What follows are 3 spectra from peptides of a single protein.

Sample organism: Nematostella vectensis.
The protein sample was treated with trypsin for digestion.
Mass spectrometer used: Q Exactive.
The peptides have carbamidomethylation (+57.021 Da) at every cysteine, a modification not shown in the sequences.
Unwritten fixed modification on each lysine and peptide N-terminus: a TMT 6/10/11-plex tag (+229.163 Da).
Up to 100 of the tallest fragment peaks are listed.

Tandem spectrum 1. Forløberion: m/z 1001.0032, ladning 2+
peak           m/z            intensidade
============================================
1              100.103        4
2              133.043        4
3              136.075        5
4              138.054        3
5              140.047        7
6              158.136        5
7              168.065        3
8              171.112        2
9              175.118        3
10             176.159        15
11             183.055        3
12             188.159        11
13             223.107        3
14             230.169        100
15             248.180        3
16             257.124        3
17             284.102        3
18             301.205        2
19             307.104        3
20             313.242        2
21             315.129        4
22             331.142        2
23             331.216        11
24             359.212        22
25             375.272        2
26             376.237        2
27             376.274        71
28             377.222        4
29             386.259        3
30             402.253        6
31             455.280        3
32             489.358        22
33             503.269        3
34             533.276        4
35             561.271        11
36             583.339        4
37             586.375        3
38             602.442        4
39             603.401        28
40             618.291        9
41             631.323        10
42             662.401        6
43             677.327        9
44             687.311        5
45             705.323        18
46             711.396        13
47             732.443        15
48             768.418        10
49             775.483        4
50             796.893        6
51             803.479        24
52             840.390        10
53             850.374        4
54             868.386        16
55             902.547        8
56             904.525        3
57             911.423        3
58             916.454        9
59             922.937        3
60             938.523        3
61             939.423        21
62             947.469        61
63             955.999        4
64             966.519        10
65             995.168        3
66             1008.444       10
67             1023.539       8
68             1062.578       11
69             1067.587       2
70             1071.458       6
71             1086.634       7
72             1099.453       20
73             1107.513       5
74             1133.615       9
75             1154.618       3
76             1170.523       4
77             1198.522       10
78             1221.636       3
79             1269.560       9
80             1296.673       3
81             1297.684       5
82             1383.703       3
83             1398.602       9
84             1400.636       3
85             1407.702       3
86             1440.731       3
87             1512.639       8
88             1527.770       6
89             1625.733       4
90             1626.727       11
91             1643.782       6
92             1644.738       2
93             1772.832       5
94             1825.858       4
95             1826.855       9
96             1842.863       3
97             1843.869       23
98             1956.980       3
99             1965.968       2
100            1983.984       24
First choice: EDSGSYACVAENIK
Match probability: 99%
Identified fragments: 133.043 C(cam) immonium; 136.075 Y immonium; 171.112 internal-VA; 230.169 intact tag; 315.129 internal-AEN; 331.142 internal-ACV; 331.216 a1; 359.212 b1; 376.274 y1; 489.358 y2; 533.276 a3; 561.271 b3; 586.375 y3-17; 603.401 y3; 618.291 b4; 677.327 a5; 687.311 b5-18; 705.323 b5; 732.443 y4; 803.479 y5; 840.390 a6; 850.374 b6-18; 868.386 b6; 902.547 y6; 911.423 a7; 939.423 b7; 1062.578 y7; 1071.458 a8; 1099.453 b8; 1133.615 y8; 1170.523 a9; 1198.522 b9; 1269.560 b10; 1296.673 y9; 1383.703 y10; 1398.602 b11; 1440.731 y11; 1512.639 b12; 1527.770 y12; 1625.733 b13

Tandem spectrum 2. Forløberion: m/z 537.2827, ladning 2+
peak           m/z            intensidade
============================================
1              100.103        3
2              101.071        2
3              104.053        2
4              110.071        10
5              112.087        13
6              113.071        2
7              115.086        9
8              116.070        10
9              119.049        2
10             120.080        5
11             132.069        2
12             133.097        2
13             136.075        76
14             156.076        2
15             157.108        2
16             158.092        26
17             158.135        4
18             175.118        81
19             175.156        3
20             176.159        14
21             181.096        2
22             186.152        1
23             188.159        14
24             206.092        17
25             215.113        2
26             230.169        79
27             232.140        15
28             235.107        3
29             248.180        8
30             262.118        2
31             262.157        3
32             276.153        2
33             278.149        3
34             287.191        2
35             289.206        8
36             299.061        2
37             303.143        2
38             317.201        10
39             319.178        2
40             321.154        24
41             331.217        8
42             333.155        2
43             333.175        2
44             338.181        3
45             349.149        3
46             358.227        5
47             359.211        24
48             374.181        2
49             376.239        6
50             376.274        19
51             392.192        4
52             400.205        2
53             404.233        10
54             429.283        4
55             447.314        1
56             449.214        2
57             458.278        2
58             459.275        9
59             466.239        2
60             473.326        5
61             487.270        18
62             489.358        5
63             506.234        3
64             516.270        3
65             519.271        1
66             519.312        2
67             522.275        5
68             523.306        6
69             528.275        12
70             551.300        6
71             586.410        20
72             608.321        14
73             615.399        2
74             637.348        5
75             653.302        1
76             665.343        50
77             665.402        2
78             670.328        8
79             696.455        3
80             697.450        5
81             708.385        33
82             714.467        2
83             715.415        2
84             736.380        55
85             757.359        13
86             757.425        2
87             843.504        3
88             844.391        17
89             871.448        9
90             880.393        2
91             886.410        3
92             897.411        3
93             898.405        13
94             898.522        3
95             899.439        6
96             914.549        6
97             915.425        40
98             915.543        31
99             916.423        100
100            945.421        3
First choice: SSFGGAYR
Match probability: 99%
Identified fragments: 112.087 R-17 immonium; 120.080 F immonium; 136.075 Y immonium; 157.108 y1-18; 158.092 y1-17; 175.118 y1; 230.169 intact tag; 262.118 internal-FGG; 289.206 a1; 317.201 b1; 321.154 y2-17; 333.155 internal-FGGA; 338.181 y2; 349.149 internal-SFGG; 376.239 a2; 392.192 y3-17; 404.233 b2; 449.214 y4-17; 466.239 y4; 506.234 y5-17; 523.306 a3; 528.275 prec-18^2; 551.300 b3; 608.321 b4; 637.348 a5; 653.302 y6-17; 665.343 b5; 670.328 y6; 708.385 a6; 736.380 b6; 757.359 y7; 871.448 a7; 899.439 b7

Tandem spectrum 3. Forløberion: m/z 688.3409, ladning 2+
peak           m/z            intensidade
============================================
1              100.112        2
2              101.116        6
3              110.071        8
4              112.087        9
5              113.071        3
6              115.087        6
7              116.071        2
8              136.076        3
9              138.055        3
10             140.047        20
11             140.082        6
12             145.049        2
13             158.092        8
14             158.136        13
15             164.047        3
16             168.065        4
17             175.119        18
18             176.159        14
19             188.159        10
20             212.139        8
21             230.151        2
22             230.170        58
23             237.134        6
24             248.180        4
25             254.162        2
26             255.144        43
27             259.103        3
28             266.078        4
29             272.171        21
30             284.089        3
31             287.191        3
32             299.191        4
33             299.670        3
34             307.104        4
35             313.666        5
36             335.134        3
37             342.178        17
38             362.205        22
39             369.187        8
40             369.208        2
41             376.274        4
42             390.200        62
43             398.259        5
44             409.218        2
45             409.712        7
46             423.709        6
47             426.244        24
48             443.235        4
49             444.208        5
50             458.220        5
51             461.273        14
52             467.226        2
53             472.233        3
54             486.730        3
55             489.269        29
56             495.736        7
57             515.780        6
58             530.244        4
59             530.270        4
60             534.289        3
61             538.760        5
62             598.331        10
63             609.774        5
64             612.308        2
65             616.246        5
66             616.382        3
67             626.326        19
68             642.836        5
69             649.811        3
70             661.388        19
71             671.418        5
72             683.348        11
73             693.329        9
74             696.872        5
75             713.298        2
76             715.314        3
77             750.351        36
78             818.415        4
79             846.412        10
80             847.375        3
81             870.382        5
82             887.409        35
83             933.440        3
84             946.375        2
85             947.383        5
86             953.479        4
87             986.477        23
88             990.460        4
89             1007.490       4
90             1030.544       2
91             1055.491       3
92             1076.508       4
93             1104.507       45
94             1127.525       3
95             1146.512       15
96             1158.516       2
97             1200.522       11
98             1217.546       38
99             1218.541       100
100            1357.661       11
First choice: CVHGYSGNPR
Match probability: 99%
Identified fragments: 110.071 H immonium; 112.087 R-17 immonium; 136.076 Y immonium; 158.092 y1-17; 175.119 y1; 230.170 intact tag; 237.134 internal-VH; 254.162 y2-18; 255.144 y2-17; 259.103 internal-SGN; 272.171 y2; 362.205 a1; 369.187 y3-17; 390.200 b1; 423.709 b5^2; 443.235 y4; 444.208 y8^2; 458.220 b6-18^2; 461.273 a2; 467.226 b6^2; 486.730 b7-18^2; 489.269 b2; 495.736 b7^2; 530.270 y5; 598.331 a3; 626.326 b3; 683.348 b4; 693.329 y6; 750.351 y7; 818.415 a5; 846.412 b5; 870.382 y8-17; 887.409 y8; 933.440 b6; 986.477 y9; 990.460 b7; 1076.508 a8; 1104.507 b8

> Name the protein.
Perl (perl, A0A0F6QLW1).